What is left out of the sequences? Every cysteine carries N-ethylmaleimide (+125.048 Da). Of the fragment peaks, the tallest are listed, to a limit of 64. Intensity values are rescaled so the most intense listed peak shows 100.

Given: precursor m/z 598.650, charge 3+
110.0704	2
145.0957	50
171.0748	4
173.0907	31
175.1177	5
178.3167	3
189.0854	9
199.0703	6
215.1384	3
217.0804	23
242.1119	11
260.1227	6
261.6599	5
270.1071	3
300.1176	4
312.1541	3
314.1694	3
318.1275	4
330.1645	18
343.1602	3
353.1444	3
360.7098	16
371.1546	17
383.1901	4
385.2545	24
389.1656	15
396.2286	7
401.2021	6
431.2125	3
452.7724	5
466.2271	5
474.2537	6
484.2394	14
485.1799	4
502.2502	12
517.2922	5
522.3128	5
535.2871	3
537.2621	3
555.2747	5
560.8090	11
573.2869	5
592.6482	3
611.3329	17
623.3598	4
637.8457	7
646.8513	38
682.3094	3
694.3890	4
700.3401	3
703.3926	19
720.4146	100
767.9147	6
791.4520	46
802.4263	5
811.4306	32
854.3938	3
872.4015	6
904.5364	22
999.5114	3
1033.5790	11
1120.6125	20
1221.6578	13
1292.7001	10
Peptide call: TASEIATSELAPTHPIR
Confidence: secure, 99%
Mods: none; Monoisotopic mass: 1792.9319 Da; Matched intensity: 94%; Bonds covered: 14 of 16; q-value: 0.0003; Observed mass: 1792.928 Da
What each peak is: y1 175.1177; y3 385.2545; y4 522.3128; y4 2+ 261.6599; y5 623.3598; y6 720.4146; y6 2+ 360.7098; y7 791.4520; y7 2+ 396.2286; y8 904.5364; y8 2+ 452.7724; y9 1033.5790; y9 2+ 517.2922; y10 1120.6125; y10 2+ 560.8090; y11 1221.6578; y11 2+ 611.3329; y12 1292.7001; y12 2+ 646.8513; y13 2+ 703.3926; y14 2+ 767.9147; y15 2+ 811.4306; b2 173.0907; b3 260.1227; b4 389.1656; b5 502.2502; b6 573.2869; y12-H2O 2+ 637.8457; y13-H2O 2+ 694.3890; y15-H2O 2+ 802.4263; b3-H2O 242.1119; b4-H2O 371.1546; b5-H2O 484.2394; b6-H2O 555.2747; b9-H2O 872.4015; a2 145.0957; a5 474.2537; precursor-H2O 3+ 592.6482; internal TS-H2O 171.0748; internal TS 189.0854; internal SE-H2O 199.0703; internal SE 217.0804; internal TSE-H2O 300.1176; internal SEI-H2O 312.1541; internal EIA 314.1694; internal TSE 318.1275; internal SEI 330.1645; internal ASEI 401.2021; internal TSEL 431.2125; H immonium 110.0704

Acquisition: The study's record names Yarrowia lipolytica and Rhodotorula toruloides. Experimental condition: strain: IFO0880; material: cells; method: label-free data-dependent acquisition, Orbitrap Fusion Lumos. Proteolysis: trypsin. Fragmentation | HCD.